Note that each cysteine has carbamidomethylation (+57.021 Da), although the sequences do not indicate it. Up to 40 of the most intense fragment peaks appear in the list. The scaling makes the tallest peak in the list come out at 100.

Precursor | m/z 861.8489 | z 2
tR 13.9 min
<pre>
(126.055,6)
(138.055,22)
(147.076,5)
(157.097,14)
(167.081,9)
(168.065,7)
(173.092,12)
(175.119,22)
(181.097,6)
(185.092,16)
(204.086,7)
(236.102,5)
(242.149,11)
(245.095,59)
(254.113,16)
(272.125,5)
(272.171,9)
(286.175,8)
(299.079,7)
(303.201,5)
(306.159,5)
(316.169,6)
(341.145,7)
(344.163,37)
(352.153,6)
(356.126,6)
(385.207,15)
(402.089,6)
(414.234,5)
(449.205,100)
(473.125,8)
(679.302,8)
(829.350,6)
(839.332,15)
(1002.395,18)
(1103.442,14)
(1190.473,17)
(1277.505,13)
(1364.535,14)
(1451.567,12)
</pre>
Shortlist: {"SSPSSSSTYCNQMMR": "fairly confident", "SPSSSSSTYCNQMMR": "doubtful"}
The peaks leave doubt about the order of one residue pair.
Mods: only the fixed ones
Chemical formula: C66H107N21O27S3
Precursor error: +1.5 ppm
Intensity explained: 31%
Bonds covered: 10 of 14
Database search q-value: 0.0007
Protein: Ribonuclease pancreatic (RNASE1, P07998)
Protein positions: 45-59
Taxon: Homo sapiens
Termini: one end was not made by the enzyme
Labelled peaks (first sequence):
y1 175.12
y2 306.16
y5 679.30
y6 839.33
y7 1002.40
y8 1103.44
y9 1190.47
y10 1277.51
y11 1364.54
y12 1451.57
b3 272.13
b3-H2O 254.11
b4-H2O 341.15
a2 147.08
int(STY) 352.15

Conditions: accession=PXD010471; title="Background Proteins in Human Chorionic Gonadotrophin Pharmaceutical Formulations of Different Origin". Source organism: Homo sapiens. The protein sample was treated with trypsin for digestion. Instrument: Q Exactive; fragmentation: HCD.